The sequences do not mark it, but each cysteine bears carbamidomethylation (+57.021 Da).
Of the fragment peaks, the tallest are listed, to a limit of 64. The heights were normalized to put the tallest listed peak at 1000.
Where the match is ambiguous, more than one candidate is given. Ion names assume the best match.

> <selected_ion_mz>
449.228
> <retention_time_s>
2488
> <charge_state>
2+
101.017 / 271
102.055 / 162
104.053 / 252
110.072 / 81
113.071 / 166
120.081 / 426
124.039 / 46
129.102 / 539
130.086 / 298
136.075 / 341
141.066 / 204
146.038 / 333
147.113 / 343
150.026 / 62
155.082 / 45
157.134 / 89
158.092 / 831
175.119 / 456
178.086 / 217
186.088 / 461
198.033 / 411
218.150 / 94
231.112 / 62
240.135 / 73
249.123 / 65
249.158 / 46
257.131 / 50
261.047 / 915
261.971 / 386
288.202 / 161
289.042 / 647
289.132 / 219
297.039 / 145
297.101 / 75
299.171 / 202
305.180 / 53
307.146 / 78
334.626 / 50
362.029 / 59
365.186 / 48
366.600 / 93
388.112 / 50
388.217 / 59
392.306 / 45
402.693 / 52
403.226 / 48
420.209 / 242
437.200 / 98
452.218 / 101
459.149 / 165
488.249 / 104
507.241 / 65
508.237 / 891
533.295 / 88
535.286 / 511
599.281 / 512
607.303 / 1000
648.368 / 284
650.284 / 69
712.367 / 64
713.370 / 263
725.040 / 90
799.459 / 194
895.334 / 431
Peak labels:
158.09 → a2
129.10 → y1-H2O
599.28 → y5
535.29 → y5-CH4SO
186.09 → b2
120.08 → imm. F
147.11 → y1
130.09 → y1-NH3
648.37 → y6-CH4SO
104.05 → imm. M
299.17 → b3
452.22 → y4
218.15 → y2
712.37 → y6
388.22 → y4-CH4SO
365.19 → y3
Proposed peptides:
* NAIFSM(+15.99)AK: 0.99
Modifications: oxidation on M6; Theoretical neutral mass: 896.4426 Da; Source protein: AT31643p (Vha36-2, Q8T8S0); Species: Drosophila melanogaster; Stretches of unproven order: N1-A2

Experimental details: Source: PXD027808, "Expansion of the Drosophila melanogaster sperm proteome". The sample derives from Drosophila melanogaster. The sample: strain: w1118; material: sperm from seminal vesicles; time: 7 days old; medium: cornmeal medium. Protease: trypsin. What were the spectra measured on? Q Exactive.